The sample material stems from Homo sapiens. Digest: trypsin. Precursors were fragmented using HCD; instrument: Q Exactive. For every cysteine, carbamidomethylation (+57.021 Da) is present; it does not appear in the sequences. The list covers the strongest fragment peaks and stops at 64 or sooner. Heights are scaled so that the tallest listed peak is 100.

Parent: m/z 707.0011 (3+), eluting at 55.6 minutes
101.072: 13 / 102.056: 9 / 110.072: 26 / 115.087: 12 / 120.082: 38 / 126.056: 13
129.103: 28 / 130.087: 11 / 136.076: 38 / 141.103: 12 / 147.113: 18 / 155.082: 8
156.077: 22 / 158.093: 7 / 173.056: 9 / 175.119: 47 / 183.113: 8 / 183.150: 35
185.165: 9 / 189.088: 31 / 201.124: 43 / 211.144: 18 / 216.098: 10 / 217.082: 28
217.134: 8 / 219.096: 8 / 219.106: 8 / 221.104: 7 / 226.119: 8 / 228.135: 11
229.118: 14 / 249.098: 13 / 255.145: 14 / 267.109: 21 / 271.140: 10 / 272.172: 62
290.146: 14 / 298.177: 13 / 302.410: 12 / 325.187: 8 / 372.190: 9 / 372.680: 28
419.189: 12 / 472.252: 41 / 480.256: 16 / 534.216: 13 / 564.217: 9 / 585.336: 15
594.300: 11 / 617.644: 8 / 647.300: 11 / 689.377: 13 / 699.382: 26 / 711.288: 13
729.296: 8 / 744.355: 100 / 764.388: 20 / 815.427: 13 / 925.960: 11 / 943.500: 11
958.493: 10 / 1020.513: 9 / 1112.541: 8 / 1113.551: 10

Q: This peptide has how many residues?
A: Its length is 17 residues.

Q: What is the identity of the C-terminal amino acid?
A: Arginine, symbol R.

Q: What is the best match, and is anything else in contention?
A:
1) EHNSNFK[GG]AGYIPIDEDR | high

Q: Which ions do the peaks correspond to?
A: 102.056 is a(1), 110.072 is immonium H, 120.082 is immonium F, 136.076 is immonium Y, 158.093 is y(1)-NH3, 175.119 is y(1), 249.098 is b(2)-H2O, 267.109 is b(2), 290.146 is y(2), 372.680 is y(6)^2, 419.189 is y(3), 534.216 is y(4), 564.217 is b(5)-H2O, 647.300 is y(5), 711.288 is b(6)-H2O, 729.296 is b(6), 744.355 is y(6)

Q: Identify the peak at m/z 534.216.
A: The ion observed at m/z 534.216 is y(4). It represents the last 4 residues (DEDR), charge 1+.

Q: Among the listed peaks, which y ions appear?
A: y1, y2, y3, y4, y5 and y6.